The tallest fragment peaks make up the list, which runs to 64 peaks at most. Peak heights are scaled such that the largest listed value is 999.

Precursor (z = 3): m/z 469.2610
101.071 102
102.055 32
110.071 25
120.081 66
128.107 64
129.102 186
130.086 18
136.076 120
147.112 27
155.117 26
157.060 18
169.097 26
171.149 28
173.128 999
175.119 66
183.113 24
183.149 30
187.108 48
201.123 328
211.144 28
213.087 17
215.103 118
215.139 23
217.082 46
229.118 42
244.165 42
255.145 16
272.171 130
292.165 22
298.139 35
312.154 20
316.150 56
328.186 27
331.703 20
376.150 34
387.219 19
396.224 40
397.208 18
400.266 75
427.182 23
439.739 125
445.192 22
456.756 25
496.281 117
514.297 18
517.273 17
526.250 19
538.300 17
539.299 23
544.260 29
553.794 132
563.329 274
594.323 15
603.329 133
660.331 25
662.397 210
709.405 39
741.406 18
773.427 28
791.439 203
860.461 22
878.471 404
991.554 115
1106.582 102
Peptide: TVVDLSEVYKPR (prob. 99%)
Mods: none | Theoretical neutral mass: 1404.7613 Da | Share of listed intensity explained: 80% | Cleavages seen: 10 of 11 | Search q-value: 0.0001 | From protein: Coiled-coil domain-containing protein 93 (CCDC93, Q567U6) | Organism: Homo sapiens | Order not fixed by the main ion series: T1-V2
Assignments:
m/z 102.055: imm(E)
m/z 136.076: imm(Y)
m/z 173.128: a2
m/z 175.119: y1
m/z 183.113: b2-18
m/z 187.108: internal VD-28
m/z 201.123: b2
m/z 215.103: internal VD
m/z 217.082: internal SE
m/z 229.118: internal DL
m/z 255.145: y2-17
m/z 272.171: y2
m/z 292.165: internal YK
m/z 298.139: internal DLS-18
m/z 316.150: internal DLS
m/z 328.186: internal VDL
m/z 331.703: y5^2
m/z 387.219: y6-18^2
m/z 396.224: y6^2
m/z 397.208: b4-18
m/z 400.266: y3
m/z 439.739: y7^2
m/z 445.192: internal DLSE
m/z 496.281: y8^2
m/z 553.794: y9^2
m/z 563.329: y4
m/z 594.323: y10-18^2
m/z 603.329: y10^2
m/z 662.397: y5
m/z 773.427: y6-18
m/z 791.439: y6
m/z 860.461: y7-18
m/z 878.471: y7
m/z 991.554: y8
m/z 1106.582: y9

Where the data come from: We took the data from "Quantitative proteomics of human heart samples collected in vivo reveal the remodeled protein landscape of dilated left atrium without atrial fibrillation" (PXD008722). The sample under study is from Homo sapiens. Sample details: material: right atrium biopsy; clinical group: mitral valve regurgitation; fraction: 10. Protease: trypsin. Fragmentation was carried out by HCD, with Q Exactive as the instrument.